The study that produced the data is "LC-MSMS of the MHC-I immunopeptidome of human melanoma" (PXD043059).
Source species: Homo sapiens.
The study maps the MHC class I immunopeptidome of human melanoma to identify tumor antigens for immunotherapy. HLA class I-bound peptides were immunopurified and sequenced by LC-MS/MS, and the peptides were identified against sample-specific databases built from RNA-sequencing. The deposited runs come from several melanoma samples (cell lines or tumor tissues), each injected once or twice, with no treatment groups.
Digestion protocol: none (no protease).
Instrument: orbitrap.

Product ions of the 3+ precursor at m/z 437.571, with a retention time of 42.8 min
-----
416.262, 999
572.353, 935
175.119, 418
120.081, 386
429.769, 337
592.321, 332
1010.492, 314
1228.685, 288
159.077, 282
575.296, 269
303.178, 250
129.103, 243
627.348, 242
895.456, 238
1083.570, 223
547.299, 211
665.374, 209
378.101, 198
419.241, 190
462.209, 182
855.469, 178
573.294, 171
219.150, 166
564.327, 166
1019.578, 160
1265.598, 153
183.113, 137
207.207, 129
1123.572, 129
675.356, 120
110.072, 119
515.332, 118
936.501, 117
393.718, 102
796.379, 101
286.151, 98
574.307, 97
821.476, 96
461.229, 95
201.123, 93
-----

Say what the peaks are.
[(175.119, "y1 +R"), (303.178, "y2 +Q"), (416.262, "y3 +I"), (515.332, "y4 +V"), (572.353, "y5 +G"), (1083.570, "y10"), (592.321, "b6"), (796.379, "b8 +M[Oxidation]G"), (895.456, "b9 +V"), (286.151, "y2-NH3"), (1019.578, "y10-CH4SO"), (461.229, "b5-H2O"), (462.209, "b5-NH3"), (574.307, "b6-H2O"), (575.296, "b6-NH3"), (675.356, "b7-CH4SO"), (564.327, "a6"), (110.072, "immonium H")]

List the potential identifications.
#1 QVHGGLM[Oxidation]GVIQR, confident, 99%

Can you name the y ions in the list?
y1, y2, y3, y4, y5 and y10.

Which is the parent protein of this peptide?
Glycerol-3-phosphate acyltransferase 4 (GPAT4, Q86UL3), residues 268 to 279.

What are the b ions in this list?
b6, b8 and b9.

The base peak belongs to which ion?
m/z 416.262 is labelled y3, which refers to the last 3 residues (IQR), charge 1+.